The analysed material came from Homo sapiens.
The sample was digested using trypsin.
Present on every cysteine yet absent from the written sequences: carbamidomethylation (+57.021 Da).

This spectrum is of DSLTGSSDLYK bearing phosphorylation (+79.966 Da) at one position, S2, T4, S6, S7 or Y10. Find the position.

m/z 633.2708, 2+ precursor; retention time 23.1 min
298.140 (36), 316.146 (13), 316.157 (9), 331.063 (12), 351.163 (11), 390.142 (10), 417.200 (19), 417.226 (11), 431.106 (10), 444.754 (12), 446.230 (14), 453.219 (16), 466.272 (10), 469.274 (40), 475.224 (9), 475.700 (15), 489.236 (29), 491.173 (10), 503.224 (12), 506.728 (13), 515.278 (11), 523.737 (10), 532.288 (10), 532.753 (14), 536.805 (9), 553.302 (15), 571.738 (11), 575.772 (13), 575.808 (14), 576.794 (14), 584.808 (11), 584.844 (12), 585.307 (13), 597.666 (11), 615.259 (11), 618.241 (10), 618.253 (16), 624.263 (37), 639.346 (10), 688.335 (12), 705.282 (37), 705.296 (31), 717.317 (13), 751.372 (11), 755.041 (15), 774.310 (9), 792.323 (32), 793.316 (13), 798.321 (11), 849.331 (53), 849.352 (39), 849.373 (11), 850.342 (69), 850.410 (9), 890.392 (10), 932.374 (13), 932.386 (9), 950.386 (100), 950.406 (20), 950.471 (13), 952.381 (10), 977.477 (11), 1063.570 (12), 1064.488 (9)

The modification is placed on Y10, which gives DSLTGSSDLY[Phospho]K. The assignment to Y10 agrees with y(2) at 390.142, y(3) at 503.224 and y(4) at 618.253, while the assignment to S7 does not. Checked against y(3) at 503.224, y(4) at 618.253 and y(5) at 705.282: Y10 fits, no fit for S6. It is Y10, and not T4, that fits y(5) at 705.282, y(6) at 792.323 and y(7) at 849.331.

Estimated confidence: 99%
Peak identities:
b(3)-H2O: 298.140
b(3): 316.146
y(2): 390.142
b(4): 417.200
y(8)²⁺: 475.700
y(3): 503.224
y(4): 618.253
prec-H2O²⁺: 624.263
y(5): 705.282
y(6)-H2O: 774.310
y(6): 792.323
y(7): 849.331
y(8)-H2O: 932.374
y(8): 950.386